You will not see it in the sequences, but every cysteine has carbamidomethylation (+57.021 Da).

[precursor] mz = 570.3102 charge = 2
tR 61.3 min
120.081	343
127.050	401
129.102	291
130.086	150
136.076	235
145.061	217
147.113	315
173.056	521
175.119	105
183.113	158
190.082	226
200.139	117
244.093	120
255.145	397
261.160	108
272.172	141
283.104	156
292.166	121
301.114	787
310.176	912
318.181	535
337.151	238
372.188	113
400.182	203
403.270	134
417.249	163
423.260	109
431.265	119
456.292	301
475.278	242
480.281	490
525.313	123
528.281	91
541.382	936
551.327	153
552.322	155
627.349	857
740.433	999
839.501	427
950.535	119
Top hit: GDQVIFGIYK
Estimated confidence: 0.99
Other candidates: none
Modifications: none
Calculated mass: 1138.6023 Da
Precursor error: +3.1 ppm
Intensity explained: 68%
Bond coverage: 8 of 9
Measured neutral mass: 1138.606 Da
Residues the ladder does not order: G1-D2
Assignments: imm(F) (120.081), y1-H2O (129.102), y1-NH3 (130.086), imm(Y) (136.076), a2 (145.061), y1 (147.113), b2 (173.056), int(DQ) (244.093), int(IF) (261.160), b3-H2O (283.104), y2-H2O (292.166), b3 (301.114), y2 (310.176), int(IFG) (318.181), a4 (372.188), b4 (400.182), int(VIFG) (417.249), y3 (423.260), int(IFGI) (431.265), y4 (480.281), y5 (627.349), y6 (740.433), y7 (839.501), y8-NH3 (950.535)

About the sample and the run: Digestion enzyme: trypsin. Tandem mass spectra were obtained on Orbitrap Exploris 480 by means of HCD fragmentation.